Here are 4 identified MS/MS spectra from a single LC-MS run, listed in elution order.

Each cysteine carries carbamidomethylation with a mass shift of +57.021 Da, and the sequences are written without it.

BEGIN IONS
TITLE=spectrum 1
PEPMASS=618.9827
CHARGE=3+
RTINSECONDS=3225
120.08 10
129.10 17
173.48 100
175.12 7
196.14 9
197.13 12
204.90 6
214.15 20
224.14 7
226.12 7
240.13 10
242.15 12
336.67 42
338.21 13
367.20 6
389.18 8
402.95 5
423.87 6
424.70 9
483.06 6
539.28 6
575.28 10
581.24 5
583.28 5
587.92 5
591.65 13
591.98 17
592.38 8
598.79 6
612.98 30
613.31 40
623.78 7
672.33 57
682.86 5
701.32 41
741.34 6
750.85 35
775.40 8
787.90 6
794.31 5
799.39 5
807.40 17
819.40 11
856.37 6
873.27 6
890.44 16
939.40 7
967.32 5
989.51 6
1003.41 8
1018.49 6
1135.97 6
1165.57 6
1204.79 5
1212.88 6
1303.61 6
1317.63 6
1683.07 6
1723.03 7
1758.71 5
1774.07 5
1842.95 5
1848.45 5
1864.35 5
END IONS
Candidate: QLIVGVNKM[Oxidation]DSDTAGYK
ID confidence: 95%
Share of listed intensity explained: 36%
Bond coverage: 8 of 16
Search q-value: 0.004
Marked peaks:
mz,ion
129.10,y1-H2O
214.15,a2
224.14,b2-H2O
242.15,b2
338.21,b3-NH3
367.20,y3
539.28,y5
592.38,b6-H2O
612.98,prec-H2O(3+)
613.31,prec-NH3(3+)
701.32,y13(2+)
741.34,y7
750.85,y14(2+)
775.40,y15-CH4SO(2+)
807.40,y15(2+)
856.37,y8
939.40,y9-CH4SO
1003.41,y9

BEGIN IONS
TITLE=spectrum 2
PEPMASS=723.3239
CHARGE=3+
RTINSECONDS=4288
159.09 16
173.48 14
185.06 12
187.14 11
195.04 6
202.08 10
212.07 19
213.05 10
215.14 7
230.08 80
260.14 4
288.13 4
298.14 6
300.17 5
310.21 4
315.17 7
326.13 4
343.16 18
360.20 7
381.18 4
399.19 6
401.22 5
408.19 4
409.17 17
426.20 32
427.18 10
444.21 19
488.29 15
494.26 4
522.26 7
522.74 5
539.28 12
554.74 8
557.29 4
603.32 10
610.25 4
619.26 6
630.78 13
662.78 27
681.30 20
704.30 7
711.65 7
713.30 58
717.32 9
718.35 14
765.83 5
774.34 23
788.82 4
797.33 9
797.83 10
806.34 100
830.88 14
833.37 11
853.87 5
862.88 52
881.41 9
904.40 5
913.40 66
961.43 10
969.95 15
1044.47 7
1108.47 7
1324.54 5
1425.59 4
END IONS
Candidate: DNLTLWTSEM[Oxidation]QDDDKNRA
ID confidence: 99%
Share of listed intensity explained: 90%
Bond coverage: 14 of 17
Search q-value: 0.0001
From protein: 14-3-3-like protein (erb14, Q7X7A7)
Marked peaks:
mz,ion
159.09,imm. W
187.14,int LT-CO
202.08,a2
212.07,b2-H2O
213.05,b2-NH3
215.14,int LT
230.08,b2
260.14,int WT-CO
288.13,int WT
300.17,int LW
315.17,a3
326.13,b3-NH3
343.16,b3
360.20,y3
401.22,int TLW
408.19,y7-H2O(2+)
426.20,b4-H2O
427.18,b4-NH3
444.21,b4
488.29,y4
522.74,y9-CH4SO(2+)
539.28,b5-H2O
554.74,y9(2+)
557.29,b5
603.32,y5
610.25,y10-H2O(2+)
619.26,y10(2+)
630.78,y11-CH4SO(2+)
662.78,y11(2+)
681.30,y12-CH4SO(2+)
704.30,y12-H2O(2+)
713.30,y12(2+)
717.32,prec-H2O(3+)
718.35,y6
774.34,y13-CH4SO(2+)
797.33,y13-H2O(2+)
797.83,y13-NH3(2+)
806.34,y13(2+)
830.88,y14-CH4SO(2+)
833.37,y7
853.87,y14-H2O(2+)
862.88,y14(2+)
881.41,y15-CH4SO(2+)
904.40,y15-H2O(2+)
913.40,y15(2+)
961.43,y8
969.95,y16(2+)
1044.47,y9-CH4SO
1108.47,y9
1324.54,y11
1425.59,y12

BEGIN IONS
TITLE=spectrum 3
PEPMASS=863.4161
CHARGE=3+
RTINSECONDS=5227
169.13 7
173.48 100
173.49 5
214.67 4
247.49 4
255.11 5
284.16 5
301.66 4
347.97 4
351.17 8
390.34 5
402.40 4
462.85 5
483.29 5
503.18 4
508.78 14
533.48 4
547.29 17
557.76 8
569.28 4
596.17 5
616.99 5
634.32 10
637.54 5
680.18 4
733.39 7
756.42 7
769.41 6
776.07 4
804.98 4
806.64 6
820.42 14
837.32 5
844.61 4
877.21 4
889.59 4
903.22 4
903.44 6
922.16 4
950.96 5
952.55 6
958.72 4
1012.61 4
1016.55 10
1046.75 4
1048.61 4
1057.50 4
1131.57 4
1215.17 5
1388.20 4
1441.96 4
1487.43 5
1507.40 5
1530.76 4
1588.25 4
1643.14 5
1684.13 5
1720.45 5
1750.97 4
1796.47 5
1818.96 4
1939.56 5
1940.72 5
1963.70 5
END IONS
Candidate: GAPGSTAELLCNASAGDPVSVSPVM[Oxidation]GK
ID confidence: 90%
Share of listed intensity explained: 26%
Bond coverage: 8 of 26
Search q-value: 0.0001
From protein: FAD-binding FR-type domain-containing protein (CHLRE_01g000350v5, A0A2K3E4N1)
Marked peaks:
mz,ion
284.16,int PVS
351.17,y3
483.29,y5-CH4SO
508.78,y10(2+)
547.29,y5
634.32,y6
733.39,y7
756.42,y8-CH4SO
820.42,y8
950.96,y19-NH3(2+)
952.55,y10-CH4SO
1016.55,y10
1057.50,b11
1131.57,y11

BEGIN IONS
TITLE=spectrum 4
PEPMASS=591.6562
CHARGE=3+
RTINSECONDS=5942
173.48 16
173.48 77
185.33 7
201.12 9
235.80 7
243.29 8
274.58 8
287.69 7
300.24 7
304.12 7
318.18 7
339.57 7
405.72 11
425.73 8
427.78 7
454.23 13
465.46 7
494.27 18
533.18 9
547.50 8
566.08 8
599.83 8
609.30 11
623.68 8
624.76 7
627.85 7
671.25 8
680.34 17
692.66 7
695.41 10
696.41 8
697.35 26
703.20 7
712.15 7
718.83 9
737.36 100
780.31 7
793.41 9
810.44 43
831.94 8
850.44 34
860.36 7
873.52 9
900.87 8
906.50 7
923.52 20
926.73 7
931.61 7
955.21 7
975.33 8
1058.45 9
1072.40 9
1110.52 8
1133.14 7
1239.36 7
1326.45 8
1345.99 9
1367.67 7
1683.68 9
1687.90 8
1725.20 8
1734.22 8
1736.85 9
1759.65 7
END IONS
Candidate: DLKPENLLIGADGYVR
ID confidence: 90%
Share of listed intensity explained: 41%
Bond coverage: 7 of 15
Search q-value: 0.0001
From protein: Uncharacterized protein (CHLRE_16g669800v5, A0A2K3CUB1)
Marked peaks:
mz,ion
201.12,a2
405.72,b7(2+)
425.73,y8(2+)
454.23,int PENL
494.27,y4
609.30,y5
680.34,y6
697.35,b6
737.36,y7
793.41,b7-NH3
810.44,b7
850.44,y8
906.50,b8-NH3
923.52,b8

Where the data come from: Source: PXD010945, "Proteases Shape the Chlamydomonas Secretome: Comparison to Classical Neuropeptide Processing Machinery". Source organism: Chlamydomonas reinhardtii. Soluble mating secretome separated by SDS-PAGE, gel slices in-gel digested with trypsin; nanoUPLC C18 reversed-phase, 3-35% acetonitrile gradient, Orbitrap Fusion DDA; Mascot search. The proteins underwent trypsin digestion. These are HCD spectra acquired on Orbitrap Fusion.